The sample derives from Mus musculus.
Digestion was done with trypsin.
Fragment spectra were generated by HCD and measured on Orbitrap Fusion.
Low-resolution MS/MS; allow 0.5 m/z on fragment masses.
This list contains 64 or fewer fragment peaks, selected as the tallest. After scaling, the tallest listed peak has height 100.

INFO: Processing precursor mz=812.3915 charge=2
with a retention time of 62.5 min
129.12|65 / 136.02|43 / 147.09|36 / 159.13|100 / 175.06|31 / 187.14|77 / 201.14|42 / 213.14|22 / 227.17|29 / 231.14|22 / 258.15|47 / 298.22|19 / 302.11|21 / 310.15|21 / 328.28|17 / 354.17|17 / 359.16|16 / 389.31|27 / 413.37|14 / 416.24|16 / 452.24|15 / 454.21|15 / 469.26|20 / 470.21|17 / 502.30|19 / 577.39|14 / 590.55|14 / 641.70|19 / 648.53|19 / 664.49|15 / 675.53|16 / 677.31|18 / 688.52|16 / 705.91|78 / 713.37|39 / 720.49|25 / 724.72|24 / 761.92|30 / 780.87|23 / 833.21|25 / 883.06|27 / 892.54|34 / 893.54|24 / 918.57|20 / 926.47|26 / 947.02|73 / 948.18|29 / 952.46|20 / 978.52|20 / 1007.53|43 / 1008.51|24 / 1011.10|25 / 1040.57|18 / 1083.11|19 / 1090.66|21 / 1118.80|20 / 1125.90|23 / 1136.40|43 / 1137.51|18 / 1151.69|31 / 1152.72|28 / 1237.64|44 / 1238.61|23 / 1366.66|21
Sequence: SVAETEN(+0.98)GDAFLELK, 95%
Mass error: +0.6 ppm
Share of listed intensity explained: 38%
Backbone bonds with an ion: 10 of 14
Protein: Eukaryotic translation initiation factor 4E transporter (Eif4enif1, Q9EST3)
Stretches of unproven order: S1-V2, G8-D9, A10-F11, E13-L14
Fragment ions: 129.12 y1-H2O, 147.09 y1, 159.13 a2, 187.14 b2, 258.15 b3, 359.16 a4, 389.31 y3, 502.30 y4, 720.49 y6, 892.54 y8, 893.54 y8 13C, 1007.53 y9, 1008.51 y9 13C, 1136.40 y10, 1137.51 y10 13C, 1237.64 y11, 1238.61 y11 13C, 1366.66 y12